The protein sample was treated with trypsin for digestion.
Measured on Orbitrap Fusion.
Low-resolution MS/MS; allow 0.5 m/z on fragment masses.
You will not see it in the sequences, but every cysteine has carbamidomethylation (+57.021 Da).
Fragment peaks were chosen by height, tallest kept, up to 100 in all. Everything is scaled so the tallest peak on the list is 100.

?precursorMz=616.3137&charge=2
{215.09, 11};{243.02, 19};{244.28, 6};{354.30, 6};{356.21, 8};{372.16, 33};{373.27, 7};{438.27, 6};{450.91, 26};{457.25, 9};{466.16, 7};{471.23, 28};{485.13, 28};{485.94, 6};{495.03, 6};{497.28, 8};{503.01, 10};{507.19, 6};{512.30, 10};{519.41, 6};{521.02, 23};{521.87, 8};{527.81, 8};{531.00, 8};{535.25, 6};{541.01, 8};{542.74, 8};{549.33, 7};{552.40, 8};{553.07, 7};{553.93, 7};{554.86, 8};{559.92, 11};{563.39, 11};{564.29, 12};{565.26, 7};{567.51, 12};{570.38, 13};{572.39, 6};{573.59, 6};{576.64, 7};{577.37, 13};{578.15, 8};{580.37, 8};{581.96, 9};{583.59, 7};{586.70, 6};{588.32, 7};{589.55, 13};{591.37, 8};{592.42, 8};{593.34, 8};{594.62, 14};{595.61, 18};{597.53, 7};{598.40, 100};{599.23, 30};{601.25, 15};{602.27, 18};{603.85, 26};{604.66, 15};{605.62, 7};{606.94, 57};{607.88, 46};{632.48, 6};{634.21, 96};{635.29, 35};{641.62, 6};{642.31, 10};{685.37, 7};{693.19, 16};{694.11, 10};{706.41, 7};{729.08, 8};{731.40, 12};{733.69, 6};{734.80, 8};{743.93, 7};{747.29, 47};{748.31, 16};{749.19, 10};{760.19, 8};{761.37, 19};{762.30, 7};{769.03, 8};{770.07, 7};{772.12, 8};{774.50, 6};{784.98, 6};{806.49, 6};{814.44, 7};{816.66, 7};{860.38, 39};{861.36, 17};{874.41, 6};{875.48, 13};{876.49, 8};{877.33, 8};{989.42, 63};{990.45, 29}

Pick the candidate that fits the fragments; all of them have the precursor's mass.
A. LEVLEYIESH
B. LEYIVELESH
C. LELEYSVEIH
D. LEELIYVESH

Best fit: D
Ion types: b and y; matched: 8 for A, 9 for B, 10 for C and 12 for D.

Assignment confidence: secure
Labelled peaks: 215.09 (a2), 243.02 (y2 or b2), 372.16 (b3 or y3), 457.25 (a4), 471.23 (y4), 485.13 (b4), 485.94 (b4 isotope), 559.92 (y9 2+), 598.40 (b5), 599.23 (b5 isotope), 606.94 (parent-H2O 2+), 634.21 (y5), 635.29 (y5 isotope), 747.29 (y6), 748.31 (y6 isotope), 761.37 (b6), 762.30 (b6 isotope), 860.38 (y7), 861.36 (y7 isotope), 989.42 (y8), 990.45 (y8 isotope)